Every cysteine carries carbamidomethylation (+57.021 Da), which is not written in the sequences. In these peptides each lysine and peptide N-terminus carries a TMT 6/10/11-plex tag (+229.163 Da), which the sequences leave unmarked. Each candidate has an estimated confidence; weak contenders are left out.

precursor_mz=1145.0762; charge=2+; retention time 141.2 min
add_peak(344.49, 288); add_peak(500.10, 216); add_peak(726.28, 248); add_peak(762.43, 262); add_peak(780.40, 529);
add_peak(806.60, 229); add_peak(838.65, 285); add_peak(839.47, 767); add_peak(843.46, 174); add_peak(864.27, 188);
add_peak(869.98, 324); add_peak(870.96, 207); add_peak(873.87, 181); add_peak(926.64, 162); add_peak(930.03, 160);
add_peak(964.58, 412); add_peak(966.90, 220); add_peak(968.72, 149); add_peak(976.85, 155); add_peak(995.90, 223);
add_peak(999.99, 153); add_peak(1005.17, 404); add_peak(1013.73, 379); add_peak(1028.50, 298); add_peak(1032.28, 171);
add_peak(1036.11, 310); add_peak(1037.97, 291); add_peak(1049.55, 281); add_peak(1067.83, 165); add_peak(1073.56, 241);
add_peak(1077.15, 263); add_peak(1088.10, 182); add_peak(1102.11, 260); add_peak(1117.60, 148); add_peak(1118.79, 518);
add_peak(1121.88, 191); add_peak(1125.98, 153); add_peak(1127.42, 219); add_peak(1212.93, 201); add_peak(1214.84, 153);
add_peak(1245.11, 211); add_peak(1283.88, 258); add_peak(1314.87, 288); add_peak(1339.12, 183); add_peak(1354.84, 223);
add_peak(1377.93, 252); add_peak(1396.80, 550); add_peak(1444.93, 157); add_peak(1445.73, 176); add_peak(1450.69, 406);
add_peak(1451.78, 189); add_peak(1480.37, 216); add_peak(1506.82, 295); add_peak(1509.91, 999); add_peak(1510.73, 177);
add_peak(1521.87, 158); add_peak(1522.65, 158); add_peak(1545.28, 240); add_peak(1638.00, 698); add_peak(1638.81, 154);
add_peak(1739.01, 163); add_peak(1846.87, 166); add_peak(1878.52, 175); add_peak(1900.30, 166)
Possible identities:
- NVGPEISQNDLLQTCQPF (0.99)
Mods: only the fixed ones | Matched intensity: 35% | Bonds covered: 10 of 17 | Source protein: Polypyrimidine tract-binding protein 3 (PAPYR_406, A0ABQ8UZY9) | Specificity: one end was not made by the enzyme
Assignments:
| m/z | ion |
|---|---|
| 344.49 | b1 |
| 726.28 | b5 |
| 762.43 | y6-H2O |
| 780.40 | y6 |
| 839.47 | b6 |
| 926.64 | b7 |
| 1283.88 | b10 |
| 1396.80 | b11 |
| 1450.69 | y12 |
| 1451.78 | y12 13C |
| 1509.91 | b12 |
| 1510.73 | b12 13C |
| 1638.00 | b13 |
| 1638.81 | b13 13C |
| 1739.01 | b14 |
| 1846.87 | y16 |

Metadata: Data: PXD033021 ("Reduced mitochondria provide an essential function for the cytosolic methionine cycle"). Sample origin: Paratrimastix pyriformis. Recorded for this sample: material: cells; tmt channels: differential centrifugation subcellular fractions (LOPIT). Digest: trypsin. Measured on Orbitrap Fusion (CID). The fragment scans are low resolution (about ±0.5 m/z).